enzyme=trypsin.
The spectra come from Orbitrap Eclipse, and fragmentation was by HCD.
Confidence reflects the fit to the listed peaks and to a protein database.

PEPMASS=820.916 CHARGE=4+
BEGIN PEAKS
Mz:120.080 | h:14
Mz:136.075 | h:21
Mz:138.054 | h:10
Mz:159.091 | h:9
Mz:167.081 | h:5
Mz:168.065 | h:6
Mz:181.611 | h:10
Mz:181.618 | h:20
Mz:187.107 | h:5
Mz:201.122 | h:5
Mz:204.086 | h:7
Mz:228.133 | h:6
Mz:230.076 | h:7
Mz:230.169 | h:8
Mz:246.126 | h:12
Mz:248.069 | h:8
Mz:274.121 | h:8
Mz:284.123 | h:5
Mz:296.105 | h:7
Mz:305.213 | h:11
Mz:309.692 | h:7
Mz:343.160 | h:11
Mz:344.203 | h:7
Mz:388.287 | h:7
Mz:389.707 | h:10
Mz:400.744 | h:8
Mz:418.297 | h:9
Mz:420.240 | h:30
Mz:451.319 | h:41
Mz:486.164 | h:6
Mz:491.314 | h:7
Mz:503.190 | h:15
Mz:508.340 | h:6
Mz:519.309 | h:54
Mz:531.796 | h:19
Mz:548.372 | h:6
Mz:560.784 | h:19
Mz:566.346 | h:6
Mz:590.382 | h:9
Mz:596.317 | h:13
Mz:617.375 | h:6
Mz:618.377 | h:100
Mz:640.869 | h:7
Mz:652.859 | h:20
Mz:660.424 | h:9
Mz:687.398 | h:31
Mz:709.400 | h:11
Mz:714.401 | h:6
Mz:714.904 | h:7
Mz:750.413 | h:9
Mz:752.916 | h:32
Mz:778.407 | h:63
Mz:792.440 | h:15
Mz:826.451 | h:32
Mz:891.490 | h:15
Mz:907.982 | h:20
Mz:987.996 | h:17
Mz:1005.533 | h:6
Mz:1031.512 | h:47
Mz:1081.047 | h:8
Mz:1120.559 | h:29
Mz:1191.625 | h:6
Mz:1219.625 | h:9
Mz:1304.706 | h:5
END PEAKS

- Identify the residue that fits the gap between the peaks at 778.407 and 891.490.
  A residue mass of 113.084, that of leucine or isoleucine (L/I), matches the observed gap of 113.083.

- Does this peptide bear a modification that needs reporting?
  Yes, it has a TMTpro tag on the N-terminus, carbamidomethylation on C4, carbamidomethylation on C10 and a TMTpro tag on K23.

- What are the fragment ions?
  y1 +K(tmtpro) 451.319
y2 +D 566.346
y4 +PE 792.440
y7 2+ +GGR 531.796
y8 +E 1191.625
y8 2+ 596.317
y9 +L 1304.706
y9 2+ 652.859
y10 2+ +L 709.400
y11 2+ +S 752.916
y12 2+ +F 826.451
y13 2+ +Y 907.982
y14 2+ +C(cam) 987.996
y15 2+ +S 1031.512
y16 2+ +V 1081.047
b1 +(tmtpro)-D 420.240
b2 +V 519.309
b3 +V 618.377
b4 +C(cam) 778.407
b5 +L 891.490
b6 +N 1005.533
b7 +D 1120.559
b8 +V 1219.625
a2 491.314
a3 590.382
a4 750.413
internal-VS 187.107
internal-SL 201.122
internal-LN 228.133
internal-ND 230.076
internal-C(cam)L-CO 246.126
internal-SC(cam) 248.069
internal-C(cam)L 274.121
internal-LND 343.160
internal-C(cam)LND 503.190
immonium F 120.080
immonium Y 136.075
cleaved tag 305.213

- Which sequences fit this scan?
  (tmtpro)-DVVC(cam)LNDVSC(cam)YFSLLEGGRPEDK(tmtpro) (99%)

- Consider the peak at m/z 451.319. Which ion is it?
  m/z 451.319 is due to y1, that is, the last residue (K), charge 1+.

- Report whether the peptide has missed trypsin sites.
  No missed cleavages.

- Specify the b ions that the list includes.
  b1, b2, b3, b4, b5, b6, b7 and b8.

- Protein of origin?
  Diacylglycerol kinase alpha (DGKA, P23743), residues 92 to 114.